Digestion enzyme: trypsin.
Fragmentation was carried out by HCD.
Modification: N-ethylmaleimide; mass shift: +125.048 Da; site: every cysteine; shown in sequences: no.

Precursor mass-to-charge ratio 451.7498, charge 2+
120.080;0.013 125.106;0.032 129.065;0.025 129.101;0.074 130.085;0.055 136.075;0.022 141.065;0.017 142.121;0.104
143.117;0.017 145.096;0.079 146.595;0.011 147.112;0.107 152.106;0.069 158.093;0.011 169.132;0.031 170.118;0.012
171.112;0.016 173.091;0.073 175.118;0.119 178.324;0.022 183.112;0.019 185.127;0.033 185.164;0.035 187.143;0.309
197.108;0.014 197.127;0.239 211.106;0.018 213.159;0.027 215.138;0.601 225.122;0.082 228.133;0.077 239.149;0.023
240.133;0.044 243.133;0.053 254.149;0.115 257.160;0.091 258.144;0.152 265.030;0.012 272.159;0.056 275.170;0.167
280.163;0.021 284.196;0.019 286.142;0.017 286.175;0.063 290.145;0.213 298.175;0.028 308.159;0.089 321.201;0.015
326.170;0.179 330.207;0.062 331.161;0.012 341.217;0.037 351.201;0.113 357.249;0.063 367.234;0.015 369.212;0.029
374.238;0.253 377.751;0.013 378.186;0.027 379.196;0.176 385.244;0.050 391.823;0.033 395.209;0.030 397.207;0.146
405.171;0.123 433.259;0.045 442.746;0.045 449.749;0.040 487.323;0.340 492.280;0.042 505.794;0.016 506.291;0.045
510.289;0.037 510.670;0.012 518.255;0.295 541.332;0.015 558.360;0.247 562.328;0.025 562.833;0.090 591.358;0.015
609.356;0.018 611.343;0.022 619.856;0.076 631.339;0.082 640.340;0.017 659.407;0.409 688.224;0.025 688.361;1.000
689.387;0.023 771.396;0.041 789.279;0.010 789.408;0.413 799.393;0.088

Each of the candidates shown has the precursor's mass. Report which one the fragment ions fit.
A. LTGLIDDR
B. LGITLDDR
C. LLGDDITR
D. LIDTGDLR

A = LTGLIDDR. The number of matched b and y ions is 11 for A, 9 for B, 4 for C and 3 for D.

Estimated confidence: 99%
Peak annotations: 688.361 (y6); 215.138 (b2); 789.408 (y7); 187.143 (a2); 518.255 (y4); 197.127 (b2-H2O); 290.145 (y2); 405.171 (y3); 175.118 (y1); 254.149 (b3-H2O); 631.339 (y5); 357.249 (a4); 272.159 (b3); 385.244 (b4); 442.746 (p-H2O 2+); 771.396 (y7-H2O); 395.209 (y7 2+); 284.196 (GLI internal); 143.117 (GL-CO internal); 171.112 (GL internal); 367.234 (b4-H2O); 158.093 (y1-NH3)